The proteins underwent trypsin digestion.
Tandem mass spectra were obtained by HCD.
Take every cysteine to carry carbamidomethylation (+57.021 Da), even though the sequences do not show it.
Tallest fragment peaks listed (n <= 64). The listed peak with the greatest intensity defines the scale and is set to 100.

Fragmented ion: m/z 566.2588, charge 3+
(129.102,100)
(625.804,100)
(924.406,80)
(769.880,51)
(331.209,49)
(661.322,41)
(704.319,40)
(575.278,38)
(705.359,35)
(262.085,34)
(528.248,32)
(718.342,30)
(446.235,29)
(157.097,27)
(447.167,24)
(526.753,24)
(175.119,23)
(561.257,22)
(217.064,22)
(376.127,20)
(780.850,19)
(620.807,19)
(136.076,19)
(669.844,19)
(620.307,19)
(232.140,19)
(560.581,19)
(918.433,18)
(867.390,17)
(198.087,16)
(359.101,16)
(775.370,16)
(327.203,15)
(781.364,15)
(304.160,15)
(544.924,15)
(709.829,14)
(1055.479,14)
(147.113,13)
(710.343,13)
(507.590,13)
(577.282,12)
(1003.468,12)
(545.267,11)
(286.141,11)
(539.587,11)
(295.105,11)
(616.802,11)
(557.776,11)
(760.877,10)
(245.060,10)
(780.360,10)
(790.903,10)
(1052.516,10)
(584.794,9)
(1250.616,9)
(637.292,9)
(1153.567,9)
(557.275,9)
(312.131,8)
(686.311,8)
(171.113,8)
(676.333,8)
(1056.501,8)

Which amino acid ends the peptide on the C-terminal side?
It is arginine (R).

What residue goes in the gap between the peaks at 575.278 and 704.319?
A residue mass of 129.043, that of glutamate (E), matches the observed gap of 129.041.

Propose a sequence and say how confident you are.
M(ox)NNAPTKGYEEDVGR (0.99)

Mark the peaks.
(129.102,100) [int VG-CO]
(625.804,100) [y11^2]
(924.406,80) [y8]
(769.880,51) [unassigned]
(331.209,49) [y3]
(661.322,41) [y12^2]
(704.319,40) [y6]
(575.278,38) [y5]
(705.359,35) [unassigned]
(262.085,34) [b2]
(528.248,32) [unassigned]
(718.342,30) [y13^2]
(446.235,29) [y4]
(157.097,27) [int VG]
(447.167,24) [b4]
(526.753,24) [y9^2]
(175.119,23) [y1]
(561.257,22) [unassigned]
(217.064,22) [unassigned]
(376.127,20) [b3]
(780.850,19) [unassigned]
(620.807,19) [unassigned]
(136.076,19) [imm Y]
(669.844,19) [unassigned]
(620.307,19) [unassigned]
(232.140,19) [y2]
(560.581,19) [precursor-NH3^3]
(918.433,18) [unassigned]
(867.390,17) [y7]
(198.087,16) [b2-CH4SO]
(359.101,16) [b3-NH3]
(775.370,16) [y14^2]
(327.203,15) [int PTK]
(781.364,15) [unassigned]
(304.160,15) [unassigned]
(544.924,15) [precursor-CH4SO^3]
(709.829,14) [y13-NH3^2]
(1055.479,14) [unassigned]
(147.113,13) [unassigned]
(710.343,13) [unassigned]
(507.590,13) [unassigned]
(577.282,12) [y10^2]
(1003.468,12) [unassigned]
(545.267,11) [unassigned]
(286.141,11) [unassigned]
(539.587,11) [unassigned]
(295.105,11) [unassigned]
(616.802,11) [y11-H2O^2]
(557.776,11) [unassigned]
(760.877,10) [unassigned]
(245.060,10) [b2-NH3]
(780.360,10) [unassigned]
(790.903,10) [unassigned]
(1052.516,10) [unassigned]
(584.794,9) [unassigned]
(1250.616,9) [y11]
(637.292,9) [unassigned]
(1153.567,9) [unassigned]
(557.275,9) [y5-H2O]
(312.131,8) [b3-CH4SO]
(686.311,8) [y6-H2O]
(171.113,8) [unassigned]
(676.333,8) [int PTKGYE]
(1056.501,8) [unassigned]

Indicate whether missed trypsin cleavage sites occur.
Yes: after K7 (1 in all).

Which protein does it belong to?
Alpha-N-acetylgalactosaminide alpha-2,6-sialyltransferase 3 (ST6GALNAC3, Q8NDV1), residues 107 to 121.

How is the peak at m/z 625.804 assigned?
The m/z 625.804 peak is y11^2, meaning the last 11 residues (PTKGYEEDVGR), charge 2+.

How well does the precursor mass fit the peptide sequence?
Error in ppm: +1.4 (calculated m/z 566.2580).